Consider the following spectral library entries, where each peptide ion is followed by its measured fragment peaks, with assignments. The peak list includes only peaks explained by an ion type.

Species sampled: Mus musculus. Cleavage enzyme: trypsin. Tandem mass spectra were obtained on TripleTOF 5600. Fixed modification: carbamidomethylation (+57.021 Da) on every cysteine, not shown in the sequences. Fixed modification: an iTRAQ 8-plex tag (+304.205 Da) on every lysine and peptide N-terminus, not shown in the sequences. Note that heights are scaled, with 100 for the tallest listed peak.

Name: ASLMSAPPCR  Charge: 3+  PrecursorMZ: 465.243
104.051 ... 16 "M immonium"
158.093 ... 19 "y1-NH3"
175.117 ... 60 "y1"
305.210 ... 17 "intact tag"
376.253 ... 34 "b1"
415.169 ... 22 "y3-NH3"
432.207 ... 52 "y3"
435.285 ... 26 "a2"
463.279 ... 100 "b2"
512.238 ... 28 "y4-NH3"
529.253 ... 93 "y4"
558.352 ... 38 "b3-H2O"
576.364 ... 36 "b3"
600.282 ... 17 "y5"
687.322 ... 48 "y6"
707.400 ... 15 "b4"
776.415 ... 21 "b5-H2O"
818.367 ... 20 "y7"
Match probability: 99%

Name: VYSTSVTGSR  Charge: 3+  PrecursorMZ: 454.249
136.075 ... 69 "Y immonium"
160.088 ... 100 "y3^2"
175.119 ... 11 "y1"
245.126 ... 11 "y2-NH3"
246.109 ... 6 "internal TGS"
302.143 ... 10 "y3-NH3"
305.213 ... 26 "intact tag"
319.175 ... 20 "y3"
376.287 ... 15 "a1"
402.210 ... 9 "y4-H2O"
403.194 ... 10 "y4-NH3"
404.279 ... 97 "b1"
420.221 ... 56 "y4"
519.282 ... 16 "y5"
539.343 ... 6 "a2"
567.346 ... 26 "b2"
606.318 ... 29 "y6"
636.354 ... 13 "b3-H2O"
654.375 ... 9 "b3"
707.361 ... 13 "y7"
737.420 ... 6 "b4-H2O"
794.402 ... 9 "y8"
824.455 ... 6 "b5-H2O"
Match probability: 99%

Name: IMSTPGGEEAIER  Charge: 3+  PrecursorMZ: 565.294
158.090 ... 13 "y1-NH3"
175.118 ... 47 "y1"
287.136 ... 11 "y2-NH3"
305.213 ... 30 "intact tag"
390.305 ... 9 "a1"
417.243 ... 8 "y3"
418.292 ... 98 "b1"
488.278 ... 19 "y4"
541.226 ... 9 "internal PGGEEA"
549.340 ... 26 "b2"
617.321 ... 26 "y5"
618.355 ... 37 "b3-H2O"
636.368 ... 19 "b3"
719.415 ... 21 "b4-H2O"
737.407 ... 10 "b4"
803.399 ... 18 "y7"
842.397 ... 13 "y8-H2O"
860.413 ... 100 "y8"
957.466 ... 27 "y9"
Match probability: 99%

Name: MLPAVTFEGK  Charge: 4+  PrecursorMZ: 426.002
102.055 ... 8 "E immonium"
254.151 ... 4 "internal AVT-H2O"
268.166 ... 13 "internal PAV"
272.161 ... 3 "internal AVT"
305.210 ... 24 "intact tag"
369.213 ... 8 "internal PAVT"
408.255 ... 23 "a1"
436.251 ... 100 "b1"
451.313 ... 22 "y1"
508.337 ... 32 "y2"
521.341 ... 11 "a2"
549.336 ... 61 "b2"
619.370 ... 9 "y3-H2O"
637.380 ... 12 "y3"
646.392 ... 3 "b3"
717.426 ... 27 "b4"
784.442 ... 4 "y4"
885.501 ... 5 "y5"
Match probability: 99%